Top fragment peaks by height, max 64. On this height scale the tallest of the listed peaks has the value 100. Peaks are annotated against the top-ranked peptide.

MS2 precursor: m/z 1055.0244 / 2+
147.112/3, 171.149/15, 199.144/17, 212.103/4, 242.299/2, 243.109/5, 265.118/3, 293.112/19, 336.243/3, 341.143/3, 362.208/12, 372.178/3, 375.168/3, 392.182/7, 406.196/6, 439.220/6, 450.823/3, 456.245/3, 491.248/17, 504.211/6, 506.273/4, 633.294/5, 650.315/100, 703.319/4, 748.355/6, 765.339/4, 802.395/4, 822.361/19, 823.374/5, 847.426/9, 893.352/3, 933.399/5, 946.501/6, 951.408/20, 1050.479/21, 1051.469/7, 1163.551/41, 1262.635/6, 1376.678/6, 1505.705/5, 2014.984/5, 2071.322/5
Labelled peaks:
147.11	y1 +K
439.22	y3 +YE
650.32	y5 +PN
765.34	y6 +D
822.36	y7 +G
951.41	y8 +E
1050.48	y9 +V
1163.55	y10 +L
1262.64	y11 +V
1376.68	y12 +N
1505.71	y13 +E
199.14	b2 +VV
362.21	b3 +Y
491.25	b4 +E
847.43	b7 +IEN
946.50	b8 +V
633.29	y5-NH3
933.40	y8-H2O
171.15	a2
212.10	int. PN
265.12	int. YE-CO
293.11	int. YE
372.18	int. EIE
375.17	int. PNY
392.18	int. VYE
406.20	int. YEI
456.25	int. IENV
504.21	int. PNYE
Top hit: VVYEIENVLVEGDPNYEK [very high]
Calculated mass: 2108.0314 Da | Matched intensity: 86% | Protein match: DNA-directed RNA polymerase subunit alpha (rpoA, P56001) | Location: 186-203

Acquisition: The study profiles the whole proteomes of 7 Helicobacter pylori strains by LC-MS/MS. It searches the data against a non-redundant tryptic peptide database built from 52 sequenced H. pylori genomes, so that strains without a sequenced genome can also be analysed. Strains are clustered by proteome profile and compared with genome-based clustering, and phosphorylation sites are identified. Recorded for this sample: organism: Helicobacter pylori. Digest: trypsin.